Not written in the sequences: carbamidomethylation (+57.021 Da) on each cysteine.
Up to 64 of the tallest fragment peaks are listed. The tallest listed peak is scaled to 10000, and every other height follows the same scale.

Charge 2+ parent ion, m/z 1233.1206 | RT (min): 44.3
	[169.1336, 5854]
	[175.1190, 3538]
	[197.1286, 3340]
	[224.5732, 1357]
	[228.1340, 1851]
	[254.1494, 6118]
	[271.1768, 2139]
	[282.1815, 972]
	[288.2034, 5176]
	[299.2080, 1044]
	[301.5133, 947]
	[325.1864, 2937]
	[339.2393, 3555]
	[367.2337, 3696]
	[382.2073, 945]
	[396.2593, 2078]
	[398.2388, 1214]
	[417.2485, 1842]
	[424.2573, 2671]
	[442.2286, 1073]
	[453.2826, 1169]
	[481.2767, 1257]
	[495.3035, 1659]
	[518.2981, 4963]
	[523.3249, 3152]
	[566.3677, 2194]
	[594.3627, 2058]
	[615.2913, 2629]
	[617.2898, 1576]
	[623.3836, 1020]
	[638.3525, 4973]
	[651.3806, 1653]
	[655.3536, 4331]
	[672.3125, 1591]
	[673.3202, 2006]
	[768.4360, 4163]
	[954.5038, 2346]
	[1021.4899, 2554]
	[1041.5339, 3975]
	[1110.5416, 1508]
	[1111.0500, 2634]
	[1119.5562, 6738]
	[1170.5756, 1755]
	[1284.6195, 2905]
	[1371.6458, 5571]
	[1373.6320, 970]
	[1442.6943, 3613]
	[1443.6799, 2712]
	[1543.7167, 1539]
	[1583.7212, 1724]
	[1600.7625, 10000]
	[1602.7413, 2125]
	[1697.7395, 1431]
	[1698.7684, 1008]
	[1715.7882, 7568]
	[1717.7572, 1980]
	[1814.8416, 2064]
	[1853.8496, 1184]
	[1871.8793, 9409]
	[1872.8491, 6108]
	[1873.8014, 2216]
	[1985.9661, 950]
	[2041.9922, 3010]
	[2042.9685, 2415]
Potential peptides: {"AGVPVGLGVDGTASNESGELHTELR": 0.99}
Elemental formula: C103H169N31O39 | Share of listed intensity explained: 74% | Bonds covered: 21 of 24 | From protein: 8-oxoguanine deaminase (OGH68_30125, A0ABY6IE61) | Protein positions: 322-346 | Order not shown by the fragments: A1-V3, G18-E19
Peak labels: 169.1336 (internal VP-CO) | 175.1190 (y1) | 197.1286 (internal VP) | 228.1340 (b3) | 254.1494 (internal GVP) | 271.1768 (y2-NH3) | 288.2034 (y2) | 325.1864 (b4) | 367.2337 (internal PVGL) | 396.2593 (a5) | 417.2485 (y3) | 424.2573 (b5) | 453.2826 (a6) | 481.2767 (b6) | 518.2981 (y4) | 523.3249 (internal PVGLGV) | 566.3677 (a7) | 594.3627 (b7) | 651.3806 (b8) | 655.3536 (y5) | 768.4360 (y6) | 954.5038 (y8) | 1021.4899 (y20^2+) | 1041.5339 (y9) | 1110.5416 (y22-H2O^2+) | 1111.0500 (y22-NH3^2+) | 1119.5562 (y22^2+) | 1170.5756 (y10) | 1284.6195 (y11) | 1371.6458 (y12) | 1442.6943 (y13) | 1543.7167 (y14) | 1583.7212 (y15-NH3) | 1600.7625 (y15) | 1698.7684 (y16-NH3) | 1715.7882 (y16) | 1814.8416 (y17) | 1853.8496 (y18-H2O) | 1871.8793 (y18) | 2041.9922 (y20)

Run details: The sample derives from Streptomyces peucetius subsp. caesius. Peptides were produced with trypsin as the protease. Precursors were fragmented using HCD; instrument: Q Exactive HF.